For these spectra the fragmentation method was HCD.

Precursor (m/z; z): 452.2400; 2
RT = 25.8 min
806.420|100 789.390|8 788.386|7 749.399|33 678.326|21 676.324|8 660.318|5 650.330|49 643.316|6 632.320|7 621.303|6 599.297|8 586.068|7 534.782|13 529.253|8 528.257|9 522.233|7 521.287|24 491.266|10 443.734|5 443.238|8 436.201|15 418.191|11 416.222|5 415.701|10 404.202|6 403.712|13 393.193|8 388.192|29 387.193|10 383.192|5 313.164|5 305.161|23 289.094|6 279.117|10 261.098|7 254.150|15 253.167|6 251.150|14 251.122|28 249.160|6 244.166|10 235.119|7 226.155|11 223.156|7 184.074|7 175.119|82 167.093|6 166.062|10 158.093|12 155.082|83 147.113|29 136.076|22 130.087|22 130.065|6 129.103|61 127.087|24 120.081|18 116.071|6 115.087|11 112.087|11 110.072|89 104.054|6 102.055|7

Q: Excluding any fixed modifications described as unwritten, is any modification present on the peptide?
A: No modification to report.

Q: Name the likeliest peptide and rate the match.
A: PGVESMRK, very high

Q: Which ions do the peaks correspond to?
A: 102.055: imm(E) | 104.054: imm(M) | 112.087: imm(R-NH3) | 127.087: a2 | 129.103: y1-H2O | 130.087: y1-NH3 | 147.113: y1 | 155.082: b2 | 226.155: a3 | 254.150: b3 | 383.192: b4 | 403.712: y7²⁺ | 443.238: precursor-H2O²⁺ | 521.287: y4 | 632.320: y5-H2O | 650.330: y5 | 749.399: y6 | 789.390: y7-NH3 | 806.420: y7

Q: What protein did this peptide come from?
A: Nck-associated protein 1 (NCKAP1, Q9Y2A7), residues 660 to 667.

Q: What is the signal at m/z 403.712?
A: m/z 403.712 is identified as y7²⁺, representing the last 7 residues (GVESMRK), charge 2+.

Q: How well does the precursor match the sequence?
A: The expected m/z is 452.2395, making the error +1.2 ppm.

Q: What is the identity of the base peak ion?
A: m/z 806.420 is y7: the last 7 residues (GVESMRK), charge 1+.